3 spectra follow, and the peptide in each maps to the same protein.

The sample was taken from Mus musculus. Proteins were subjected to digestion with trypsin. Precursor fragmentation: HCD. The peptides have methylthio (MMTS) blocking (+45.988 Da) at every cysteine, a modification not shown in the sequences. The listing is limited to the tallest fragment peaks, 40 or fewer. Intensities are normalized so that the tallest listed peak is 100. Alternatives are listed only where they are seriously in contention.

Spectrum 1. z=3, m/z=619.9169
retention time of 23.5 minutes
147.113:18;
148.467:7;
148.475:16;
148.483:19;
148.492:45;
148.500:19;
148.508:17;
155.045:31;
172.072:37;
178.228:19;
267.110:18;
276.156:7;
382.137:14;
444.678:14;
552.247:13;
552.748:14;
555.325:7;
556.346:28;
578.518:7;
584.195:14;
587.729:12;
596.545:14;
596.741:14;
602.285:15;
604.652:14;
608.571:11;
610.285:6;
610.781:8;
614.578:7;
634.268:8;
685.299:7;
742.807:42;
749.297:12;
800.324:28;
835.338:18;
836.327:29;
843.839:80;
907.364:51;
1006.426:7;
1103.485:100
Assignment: GNSDDEHPVASDNDEEK
Match confidence: very strong
Peak identities:
147.113:18 y1;
148.467:7 unknown;
148.475:16 unknown;
148.483:19 unknown;
148.492:45 unknown;
148.500:19 unknown;
148.508:17 unknown;
155.045:31 b2-NH3;
172.072:37 b2;
178.228:19 unknown;
267.110:18 internal EH;
276.156:7 y2;
382.137:14 internal DEH;
444.678:14 unknown;
552.247:13 y10++;
552.748:14 y10++ isotope;
555.325:7 unknown;
556.346:28 unknown;
578.518:7 unknown;
584.195:14 unknown;
587.729:12 unknown;
596.545:14 unknown;
596.741:14 unknown;
602.285:15 unknown;
604.652:14 unknown;
608.571:11 unknown;
610.285:6 unknown;
610.781:8 unknown;
614.578:7 unknown;
634.268:8 y5;
685.299:7 y12++;
742.807:42 y13++;
749.297:12 y6;
800.324:28 y14++;
835.338:18 unknown;
836.327:29 y7;
843.839:80 y15++;
907.364:51 y8;
1006.426:7 y9;
1103.485:100 y10

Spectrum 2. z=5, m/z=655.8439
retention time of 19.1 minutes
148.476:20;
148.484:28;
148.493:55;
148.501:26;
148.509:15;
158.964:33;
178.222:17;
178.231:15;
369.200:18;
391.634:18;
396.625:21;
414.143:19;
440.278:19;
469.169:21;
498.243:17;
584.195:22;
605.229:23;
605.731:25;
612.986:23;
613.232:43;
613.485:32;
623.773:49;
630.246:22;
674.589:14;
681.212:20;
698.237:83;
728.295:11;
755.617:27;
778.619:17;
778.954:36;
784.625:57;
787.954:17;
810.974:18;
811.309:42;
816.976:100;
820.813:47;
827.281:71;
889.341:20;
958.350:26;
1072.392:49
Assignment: SDHEDNEPSDEDQHSGSEAHNDDDDEGHR
Match confidence: very strong
Peak identities:
148.476:20 unknown;
148.484:28 unknown;
148.493:55 unknown;
148.501:26 unknown;
148.509:15 unknown;
158.964:33 unknown;
178.222:17 unknown;
178.231:15 unknown;
369.200:18 y3;
391.634:18 unknown;
396.625:21 unknown;
414.143:19 b7++;
440.278:19 unknown;
469.169:21 b4;
498.243:17 y4;
584.195:22 b5;
605.229:23 y10++;
605.731:25 y10++ isotope;
612.986:23 unknown;
613.232:43 unknown;
613.485:32 unknown;
623.773:49 unknown;
630.246:22 unknown;
674.589:14 unknown;
681.212:20 b6-NH3;
698.237:83 b6;
728.295:11 y6;
755.617:27 y20+++;
778.619:17 unknown;
778.954:36 unknown;
784.625:57 y21+++;
787.954:17 unknown;
810.974:18 unknown;
811.309:42 unknown;
816.976:100 y22+++;
820.813:47 y15++;
827.281:71 b7;
889.341:20 y16++;
958.350:26 y8;
1072.392:49 y9

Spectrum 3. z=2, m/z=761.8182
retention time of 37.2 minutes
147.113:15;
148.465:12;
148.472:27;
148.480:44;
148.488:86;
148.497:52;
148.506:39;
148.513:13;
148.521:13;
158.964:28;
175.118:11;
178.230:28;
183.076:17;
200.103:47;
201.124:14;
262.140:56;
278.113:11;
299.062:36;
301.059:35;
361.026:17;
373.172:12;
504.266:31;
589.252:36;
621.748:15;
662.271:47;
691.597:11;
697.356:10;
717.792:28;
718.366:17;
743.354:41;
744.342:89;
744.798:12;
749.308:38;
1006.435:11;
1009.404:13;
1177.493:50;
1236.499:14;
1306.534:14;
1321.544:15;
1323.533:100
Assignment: AQSDDEKWDGEDK
Match confidence: very strong
Peak identities:
147.113:15 y1;
148.465:12 unknown;
148.472:27 unknown;
148.480:44 unknown;
148.488:86 unknown;
148.497:52 unknown;
148.506:39 unknown;
148.513:13 unknown;
148.521:13 unknown;
158.964:28 unknown;
175.118:11 unknown;
178.230:28 unknown;
183.076:17 b2-NH3;
200.103:47 b2;
201.124:14 unknown;
262.140:56 y2;
278.113:11 unknown;
299.062:36 unknown;
301.059:35 unknown;
361.026:17 unknown;
373.172:12 y3-H2O;
504.266:31 unknown;
589.252:36 unknown;
621.748:15 unknown;
662.271:47 y11++;
691.597:11 unknown;
697.356:10 unknown;
717.792:28 y12-NH3++;
718.366:17 unknown;
743.354:41 unknown;
744.342:89 unknown;
744.798:12 unknown;
749.308:38 y6;
1006.435:11 unknown;
1009.404:13 unknown;
1177.493:50 unknown;
1236.499:14 y10;
1306.534:14 unknown;
1321.544:15 unknown;
1323.533:100 y11

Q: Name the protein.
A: RNA polymerase-associated protein LEO1 (Leo1, Q5XJE5).

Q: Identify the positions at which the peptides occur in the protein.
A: SDHEDNEPSDEDQHSGSEAHNDDDDEGHR (94-122), AQSDDEKWDGEDK (138-150), GNSDDEHPVASDNDEEK (211-227).

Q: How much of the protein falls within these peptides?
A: Coverage = 59/667 residues = 9%.